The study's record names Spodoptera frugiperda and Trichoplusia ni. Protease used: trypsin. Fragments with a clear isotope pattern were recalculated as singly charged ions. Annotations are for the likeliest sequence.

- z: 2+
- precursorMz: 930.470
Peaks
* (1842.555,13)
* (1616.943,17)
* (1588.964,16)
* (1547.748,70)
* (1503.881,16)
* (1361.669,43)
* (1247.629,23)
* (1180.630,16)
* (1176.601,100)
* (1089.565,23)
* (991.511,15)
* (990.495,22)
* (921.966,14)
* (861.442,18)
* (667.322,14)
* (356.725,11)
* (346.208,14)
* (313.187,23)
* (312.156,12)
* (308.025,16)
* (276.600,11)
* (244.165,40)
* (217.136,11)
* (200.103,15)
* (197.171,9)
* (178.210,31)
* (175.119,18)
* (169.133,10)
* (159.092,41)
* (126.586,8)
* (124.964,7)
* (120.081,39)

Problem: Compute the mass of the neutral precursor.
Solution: Multiplying (m/z − 1.00728) by 2 gives a neutral mass of 1858.925 Da.

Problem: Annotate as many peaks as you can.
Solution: 1176.601 (y10), 1547.748 (y13), 1361.669 (y12), 159.092 (Imm-W), 313.187 (b3), 1247.629 (y11), 1089.565 (y9), 990.495 (y8), 175.119 (y1), 861.442 (y7), 200.103 (b2), 667.322 (b6-17), 921.966 (p-17^2)

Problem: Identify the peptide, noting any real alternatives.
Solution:
  QALWNASVEEAEMLLR - 0.99

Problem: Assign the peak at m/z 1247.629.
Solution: The peak at m/z 1247.629 belongs to y11, i.e. the last 11 residues (ASVEEAEMLLR), charge 1+.

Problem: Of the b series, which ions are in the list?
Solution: b2 and b3.

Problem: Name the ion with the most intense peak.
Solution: m/z: 1176.601 | Ion: y10 | Description: the last 10 residues (SVEEAEMLLR), charge 1+

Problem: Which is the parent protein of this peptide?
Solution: Uncharacterized protein LOC113494796 (LOC113494796, A0A7E5VL84, Trichoplusia ni), residues 361 to 376.